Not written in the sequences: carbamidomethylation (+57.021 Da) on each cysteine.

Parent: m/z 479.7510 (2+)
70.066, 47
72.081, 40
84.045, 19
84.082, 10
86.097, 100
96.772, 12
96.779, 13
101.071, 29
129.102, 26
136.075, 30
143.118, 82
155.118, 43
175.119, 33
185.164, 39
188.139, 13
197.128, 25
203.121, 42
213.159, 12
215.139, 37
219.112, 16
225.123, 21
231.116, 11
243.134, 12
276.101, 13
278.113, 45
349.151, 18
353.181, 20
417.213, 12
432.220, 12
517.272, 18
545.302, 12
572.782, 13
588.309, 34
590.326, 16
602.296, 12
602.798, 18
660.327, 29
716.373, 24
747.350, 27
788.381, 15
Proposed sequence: ELQANLDR
Est. probability: 0.80
Next best: nothing close
Fragment ions: imm. E-H2O at 84.045, imm. L/I at 86.097, imm. Q at 101.071, y1 at 175.119, a2 at 215.139, b2-H2O at 225.123, b2 at 243.134, b3-H2O at 353.181, y4 at 517.272, y5 at 588.309, y6 at 716.373

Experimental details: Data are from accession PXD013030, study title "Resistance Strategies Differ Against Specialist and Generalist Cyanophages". Recorded for this sample: organism: Synechococcus; treatment: cyanophage infection. Protease for the digest: trypsin. Tandem mass spectra were obtained on Q Exactive by means of HCD fragmentation.